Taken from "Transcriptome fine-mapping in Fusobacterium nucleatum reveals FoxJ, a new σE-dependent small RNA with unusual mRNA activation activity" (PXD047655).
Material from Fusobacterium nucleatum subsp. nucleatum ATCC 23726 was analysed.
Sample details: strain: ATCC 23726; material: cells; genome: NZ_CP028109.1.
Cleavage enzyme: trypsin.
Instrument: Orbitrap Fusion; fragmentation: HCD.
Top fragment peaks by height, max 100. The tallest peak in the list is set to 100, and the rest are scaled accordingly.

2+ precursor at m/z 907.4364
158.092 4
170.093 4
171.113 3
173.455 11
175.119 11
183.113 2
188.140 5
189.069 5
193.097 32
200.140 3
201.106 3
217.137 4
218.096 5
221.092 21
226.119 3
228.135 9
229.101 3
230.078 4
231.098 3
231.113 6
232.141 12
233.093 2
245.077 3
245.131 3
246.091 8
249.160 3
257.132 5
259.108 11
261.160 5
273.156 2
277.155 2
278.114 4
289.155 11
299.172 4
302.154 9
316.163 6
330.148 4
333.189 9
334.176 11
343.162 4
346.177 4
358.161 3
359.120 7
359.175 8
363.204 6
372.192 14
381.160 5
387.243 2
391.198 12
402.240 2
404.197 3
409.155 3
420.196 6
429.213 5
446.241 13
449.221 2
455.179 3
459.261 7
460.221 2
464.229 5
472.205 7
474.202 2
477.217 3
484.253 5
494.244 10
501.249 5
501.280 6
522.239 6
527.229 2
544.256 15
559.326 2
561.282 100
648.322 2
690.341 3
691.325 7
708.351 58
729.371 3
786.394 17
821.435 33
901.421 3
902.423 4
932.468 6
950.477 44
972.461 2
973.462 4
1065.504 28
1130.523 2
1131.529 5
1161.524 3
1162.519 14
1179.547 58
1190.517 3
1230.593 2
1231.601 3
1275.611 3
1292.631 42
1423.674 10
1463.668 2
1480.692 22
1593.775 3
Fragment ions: 175.119 y1+, 232.141 y2+, 333.189 y3+, 464.229 y4+, 561.282 y5+, 708.351 y6+, 821.435 y7+, 950.477 y8+, 1065.504 y9+, 1179.547 y10+, 1292.631 y11+, 1423.674 y12+, 1480.692 y13+, 1593.775 y14+, 221.092 b2+, 334.176 b3+, 391.198 b4+, 522.239 b5+, 158.092 y1-NH3+, 544.256 y5-NH3+, 690.341 y6-H2O+, 691.325 y6-NH3+, 932.468 y8-H2O+, 1162.519 y10-NH3+, 1275.611 y11-NH3+, 316.163 b3-H2O+, 1463.668 b13-H2O+, 193.097 a2+, 363.204 a4+, 494.244 a5+, 171.113 int LG, 189.069 int GM, 200.140 int LN-CO, 201.106 int PM-CO, 217.137 int ML-CO, 228.135 int LN, 229.101 int PM, 230.078 int ND, 245.077 int DE, 245.131 int ML, 249.160 int YL-CO, 261.160 int IF, 277.155 int YL, 302.154 int LGM, 330.148 int PMT, 343.162 int LND, 358.161 int DEI, 359.120 int NDE, 359.175 int MLN, 472.205 int LNDE, 474.202 int MLND, 477.217 int FPMT
Putative IDs: {"GYLGMLNDEIFPMTGR": "near certain"}
Mods: none
Protein: ATP-dependent 6-phosphofructokinase (pfkA, Q8RG98)
Position in protein: 41-56
Observed mass: 1812.858 Da
Residues whose order the peaks leave open: G1-Y2